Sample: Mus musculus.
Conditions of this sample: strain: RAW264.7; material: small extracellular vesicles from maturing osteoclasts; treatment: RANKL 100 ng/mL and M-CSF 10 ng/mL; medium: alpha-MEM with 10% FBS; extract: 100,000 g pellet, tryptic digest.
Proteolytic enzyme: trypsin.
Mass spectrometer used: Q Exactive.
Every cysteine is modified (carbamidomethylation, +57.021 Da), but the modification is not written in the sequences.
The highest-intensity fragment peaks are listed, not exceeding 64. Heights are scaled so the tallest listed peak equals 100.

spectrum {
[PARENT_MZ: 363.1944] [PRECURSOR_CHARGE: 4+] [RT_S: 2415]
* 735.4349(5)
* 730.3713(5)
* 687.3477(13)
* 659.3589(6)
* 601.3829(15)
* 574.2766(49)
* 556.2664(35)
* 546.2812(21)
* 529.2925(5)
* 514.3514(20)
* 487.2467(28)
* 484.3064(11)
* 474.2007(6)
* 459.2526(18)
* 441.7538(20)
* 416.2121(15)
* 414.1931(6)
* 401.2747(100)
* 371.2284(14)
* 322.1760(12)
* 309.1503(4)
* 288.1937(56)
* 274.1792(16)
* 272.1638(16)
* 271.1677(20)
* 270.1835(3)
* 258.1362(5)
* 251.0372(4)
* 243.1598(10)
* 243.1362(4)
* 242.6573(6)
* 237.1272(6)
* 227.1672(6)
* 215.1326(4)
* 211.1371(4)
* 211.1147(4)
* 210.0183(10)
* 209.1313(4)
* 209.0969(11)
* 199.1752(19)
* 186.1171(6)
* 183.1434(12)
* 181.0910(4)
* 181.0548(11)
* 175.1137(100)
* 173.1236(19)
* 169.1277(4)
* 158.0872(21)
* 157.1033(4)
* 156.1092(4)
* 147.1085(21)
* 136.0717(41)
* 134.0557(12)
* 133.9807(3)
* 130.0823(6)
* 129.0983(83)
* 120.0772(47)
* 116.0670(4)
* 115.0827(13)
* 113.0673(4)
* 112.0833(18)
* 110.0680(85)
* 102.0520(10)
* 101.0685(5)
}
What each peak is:
416.2121  y4+
371.2284  b4+
484.3064  b5+ +L
Call: LSGLLCRFSPDGK
ID confidence: 0.90
Other possibilities: none found
Modified residues: only the fixed ones
Formula: C63H104N18O19S
Precursor mass error: +2.7 ppm
Bonds covered: 3 of 12
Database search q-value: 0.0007
Source protein: WD repeat-containing protein WRAP73 (Wrap73, Q9JM98)
Position in protein: 9-21
Residues whose order the peaks leave open: L1-L4, C6-S9, P10-K13